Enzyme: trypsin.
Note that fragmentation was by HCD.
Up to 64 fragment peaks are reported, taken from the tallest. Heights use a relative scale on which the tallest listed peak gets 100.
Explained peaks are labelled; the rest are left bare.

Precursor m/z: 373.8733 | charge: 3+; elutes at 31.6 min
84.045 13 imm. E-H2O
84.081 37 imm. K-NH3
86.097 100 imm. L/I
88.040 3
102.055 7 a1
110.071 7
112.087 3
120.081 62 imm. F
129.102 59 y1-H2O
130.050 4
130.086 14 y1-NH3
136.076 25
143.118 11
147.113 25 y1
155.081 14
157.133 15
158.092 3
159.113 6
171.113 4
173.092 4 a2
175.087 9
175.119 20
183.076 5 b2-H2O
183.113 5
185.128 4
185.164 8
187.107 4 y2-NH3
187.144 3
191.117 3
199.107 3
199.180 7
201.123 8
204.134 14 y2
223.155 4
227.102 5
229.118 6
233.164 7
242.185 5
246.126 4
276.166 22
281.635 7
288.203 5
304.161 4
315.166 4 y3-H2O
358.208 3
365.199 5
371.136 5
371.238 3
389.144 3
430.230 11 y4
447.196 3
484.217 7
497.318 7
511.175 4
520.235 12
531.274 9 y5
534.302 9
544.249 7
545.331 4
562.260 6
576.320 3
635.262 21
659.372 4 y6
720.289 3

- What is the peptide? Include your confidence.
  EAFLKTPEGK
Confidence: 0.99

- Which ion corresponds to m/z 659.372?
  m/z 659.372 is y6: the last 6 residues (KTPEGK), charge 1+.

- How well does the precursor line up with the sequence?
  A theoretical m/z of 373.8730 puts the error at +0.8 ppm.

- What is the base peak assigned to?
  The ion imm. L/I gives the peak at m/z 86.097; it corresponds to the immonium ion of leucine or isoleucine.

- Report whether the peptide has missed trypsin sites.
  After K5; 1 in total.